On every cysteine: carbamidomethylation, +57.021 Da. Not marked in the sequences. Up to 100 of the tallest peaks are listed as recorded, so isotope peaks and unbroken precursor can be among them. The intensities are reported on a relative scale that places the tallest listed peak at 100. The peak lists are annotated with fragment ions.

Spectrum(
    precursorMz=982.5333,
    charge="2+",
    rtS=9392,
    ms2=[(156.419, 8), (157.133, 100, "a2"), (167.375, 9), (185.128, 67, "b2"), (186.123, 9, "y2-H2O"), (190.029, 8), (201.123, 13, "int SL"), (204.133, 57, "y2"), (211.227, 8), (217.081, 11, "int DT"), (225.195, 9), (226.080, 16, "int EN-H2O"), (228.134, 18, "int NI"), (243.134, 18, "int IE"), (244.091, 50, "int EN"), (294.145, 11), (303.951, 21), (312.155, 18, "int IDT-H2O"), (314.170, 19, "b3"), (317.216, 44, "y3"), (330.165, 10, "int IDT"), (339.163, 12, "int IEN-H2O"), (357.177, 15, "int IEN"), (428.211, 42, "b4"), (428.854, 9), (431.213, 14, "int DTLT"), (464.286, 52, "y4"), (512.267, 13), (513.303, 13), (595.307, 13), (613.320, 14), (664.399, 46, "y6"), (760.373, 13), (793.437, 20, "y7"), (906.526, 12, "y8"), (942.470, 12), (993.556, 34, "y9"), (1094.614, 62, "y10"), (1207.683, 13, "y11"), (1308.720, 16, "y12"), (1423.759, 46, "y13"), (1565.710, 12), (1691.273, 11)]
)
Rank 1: AIENIDTLTSLESLFLGK
ID confidence: 99%
Elemental formula: C88H146N20O30; Intensity explained: 82%; Cleavages seen: 14 of 17; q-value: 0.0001; Protein: Protein phosphatase 1 regulatory subunit 7 (PPP1R7, A0ABI7XGP7); Position in protein: 194-211; Protein's organism: Felis catus

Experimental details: The sample was prepared from Felis catus. Conditions of this sample: material: brain tissue; health: healthy. Proteins were digested with trypsin. The instrument in this experiment was Q Exactive HF; ions were fragmented by HCD.